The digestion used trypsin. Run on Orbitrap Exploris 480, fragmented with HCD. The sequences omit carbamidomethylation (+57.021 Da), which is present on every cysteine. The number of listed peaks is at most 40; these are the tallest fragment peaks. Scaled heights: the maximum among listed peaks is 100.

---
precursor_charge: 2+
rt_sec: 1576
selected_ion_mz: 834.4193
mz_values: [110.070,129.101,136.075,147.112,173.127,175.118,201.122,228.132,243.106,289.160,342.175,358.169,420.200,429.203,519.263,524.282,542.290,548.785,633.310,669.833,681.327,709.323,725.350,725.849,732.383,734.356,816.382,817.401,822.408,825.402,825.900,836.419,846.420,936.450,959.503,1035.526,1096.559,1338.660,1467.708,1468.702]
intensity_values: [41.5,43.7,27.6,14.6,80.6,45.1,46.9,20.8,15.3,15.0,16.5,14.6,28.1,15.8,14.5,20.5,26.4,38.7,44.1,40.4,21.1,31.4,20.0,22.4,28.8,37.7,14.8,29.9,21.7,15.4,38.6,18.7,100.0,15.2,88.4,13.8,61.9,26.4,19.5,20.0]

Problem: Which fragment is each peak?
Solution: 110.070 -> imm. H, 173.127 -> a2, 175.118 -> y1, 201.122 -> b2, 228.132 -> LN internal, 243.106 -> GGQ internal, 289.160 -> y2, 420.200 -> y3, 519.263 -> y4, 548.785 -> y9^2, 633.310 -> y5, 669.833 -> y12^2, 681.327 -> b13-H2O^2, 709.323 -> b7, 725.350 -> y13-H2O^2, 725.849 -> y13-NH3^2, 732.383 -> y6, 734.356 -> y13^2, 822.408 -> b8, 825.402 -> precursor-H2O^2, 825.900 -> precursor-NH3^2, 846.420 -> y7, 936.450 -> b9, 959.503 -> y8, 1035.526 -> b10, 1096.559 -> y9, 1338.660 -> y12, 1467.708 -> y13, 1468.702 -> y13+i

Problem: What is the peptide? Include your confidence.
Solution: SIEGGQHLNVNVMNR (99%)

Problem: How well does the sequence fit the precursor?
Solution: Calculated m/z 834.4177 implies an error of +1.9 ppm.

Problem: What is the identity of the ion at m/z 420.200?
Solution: What appears at m/z 420.200 is y3, namely the last 3 residues (MNR), charge 1+.

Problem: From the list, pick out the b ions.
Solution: b2, b7, b8, b9 and b10.